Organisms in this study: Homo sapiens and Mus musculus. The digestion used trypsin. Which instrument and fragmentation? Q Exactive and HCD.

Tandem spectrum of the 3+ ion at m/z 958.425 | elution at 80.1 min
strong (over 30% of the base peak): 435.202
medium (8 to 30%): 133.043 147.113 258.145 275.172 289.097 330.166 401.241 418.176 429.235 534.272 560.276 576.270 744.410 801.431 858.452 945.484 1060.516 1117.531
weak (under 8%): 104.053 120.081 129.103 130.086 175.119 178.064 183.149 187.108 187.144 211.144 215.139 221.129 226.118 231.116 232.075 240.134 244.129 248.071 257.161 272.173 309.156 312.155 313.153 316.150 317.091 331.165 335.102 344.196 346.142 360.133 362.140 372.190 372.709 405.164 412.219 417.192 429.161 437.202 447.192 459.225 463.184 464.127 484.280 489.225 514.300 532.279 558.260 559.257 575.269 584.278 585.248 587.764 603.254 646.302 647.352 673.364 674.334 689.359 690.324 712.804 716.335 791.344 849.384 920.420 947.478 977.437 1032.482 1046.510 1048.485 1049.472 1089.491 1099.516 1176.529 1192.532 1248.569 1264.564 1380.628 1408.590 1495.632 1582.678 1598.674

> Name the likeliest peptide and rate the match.
ITDVM[Oxidation]IC[Carbamidomethyl]AGASGVSSC[Carbamidomethyl]MGDSGGPLVC[Carbamidomethyl]QK
How sure: firm, 99%

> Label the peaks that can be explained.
{"147.113": "y1", "275.172": "y2", "435.202": "y3", "534.272": "y4", "647.352": "y5", "744.410": "y6", "372.709": "y6++", "801.431": "y7", "858.452": "y8", "945.484": "y9", "1060.516": "y10", "1117.531": "y11", "1248.569": "y12", "1408.590": "y13", "1495.632": "y14", "1582.678": "y15", "215.139": "b2", "330.166": "b3", "429.235": "b4", "576.270": "b5", "689.359": "b6", "849.384": "b7", "920.420": "b8", "977.437": "b9", "1048.485": "b10", "1192.532": "b12", "129.103": "y1-H2O", "130.086": "y1-NH3", "257.161": "y2-H2O", "258.145": "y2-NH3", "417.192": "y3-H2O", "418.176": "y3-NH3", "1099.516": "y11-H2O", "312.155": "b3-H2O", "558.260": "b5-H2O", "187.144": "a2", "401.241": "a4", "183.149": "internal PL-CO", "187.108": "internal VS", "211.144": "internal PL", "226.118": "internal SGV-H2O", "232.075": "internal C[Carbamidomethyl]A", "244.129": "internal SGV", "248.071": "internal SC[Carbamidomethyl]", "289.097": "internal C[Carbamidomethyl]Q", "316.150": "internal TDV", "317.091": "internal SSC[Carbamidomethyl]-H2O", "335.102": "internal SSC[Carbamidomethyl]", "360.133": "internal C[Carbamidomethyl]AGA", "362.140": "internal DVM[Oxidation]", "463.184": "internal TDVM[Oxidation]", "464.127": "internal C[Carbamidomethyl]MGD", "104.053": "immonium M", "133.043": "immonium C(cam)"}

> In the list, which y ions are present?
y1, y2, y3, y4, y5, y6, y7, y8, y9, y10, y11, y12, y13, y14 and y15.

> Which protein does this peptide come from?
Chymotrypsinogen B2 (CTRB2, Q6GPI1, Homo sapiens), residues 194 to 221 (other genes whose proteins hold it: 2).

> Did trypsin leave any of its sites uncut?
Count: 0.